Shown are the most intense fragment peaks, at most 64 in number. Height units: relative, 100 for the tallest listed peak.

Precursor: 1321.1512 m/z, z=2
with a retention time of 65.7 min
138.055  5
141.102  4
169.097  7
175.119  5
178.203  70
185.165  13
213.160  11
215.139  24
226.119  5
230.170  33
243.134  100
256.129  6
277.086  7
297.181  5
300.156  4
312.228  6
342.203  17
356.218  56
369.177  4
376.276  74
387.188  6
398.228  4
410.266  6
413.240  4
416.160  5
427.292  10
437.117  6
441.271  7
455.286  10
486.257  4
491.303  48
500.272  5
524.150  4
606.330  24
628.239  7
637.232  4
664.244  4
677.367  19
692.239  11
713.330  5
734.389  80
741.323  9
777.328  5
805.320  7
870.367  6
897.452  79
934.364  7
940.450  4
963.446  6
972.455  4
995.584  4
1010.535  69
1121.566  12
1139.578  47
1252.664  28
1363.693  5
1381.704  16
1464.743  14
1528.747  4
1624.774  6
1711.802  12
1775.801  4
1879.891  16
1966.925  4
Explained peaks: 141.102: int PA-CO; 169.097: int PA; 185.165: int LV-CO; 213.160: int LV; 215.139: a2; 230.170: cleaved tag; 243.134: b2; 256.129: int SPA; 277.086: int M(+15.99)E; 312.228: int LVV; 342.203: int ELV; 356.218: b3; 376.276: y1; 416.160: int PASC(+57.02); 427.292: a4; 437.117: int C(+57.02)M(+15.99)E; 441.271: int ELVV; 455.286: b4; 491.303: y2; 524.150: int SC(+57.02)M(+15.99)E; 606.330: y3; 677.367: y4; 692.239: int PASC(+57.02)M(+15.99)E; 734.389: y5; 897.452: y6; 940.450: y15-CH4SO++; 963.446: y15-H2O++; 972.455: y15++; 1010.535: y7; 1121.566: y8-H2O; 1139.578: y8; 1252.664: y9; 1363.693: y10-H2O; 1381.704: y10; 1464.743: y11-CH4SO; 1528.747: y11; 1624.774: y12-CH4SO; 1711.802: y13-CH4SO; 1775.801: y13; 1879.891: y15-CH4SO; 1966.925: y16-CH4SO
Top candidate: LELVVGSPASC(+57.02)M(+15.99)ELELYGADDK(+229.16)
How sure: 99%
PTMs: carbamidomethylation on C11, oxidation on M12 and a TMT 6/10/11-plex tag on K22
Chemical formula: C111[13C]4H186N25[15N]O40S2
Monoisotopic mass: 2640.2866 Da
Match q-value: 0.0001
Protein match: Tubulin-folding cofactor B (Tbcb, Q9D1E6)
Observed mass: 2640.288 Da

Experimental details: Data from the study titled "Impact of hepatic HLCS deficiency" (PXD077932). Taxonomy: Mus musculus. Sample conditions: run type: fraction series; material: liver; genotype: Hlcs floxed; time: 24 h fasted; tmt mix: eGFP-injected control and iCre-injected Hlcs liver knockout; fraction: 19. Proteins were proteolysed with trypsin. Instrument: Orbitrap Fusion Lumos (fragmentation by HCD).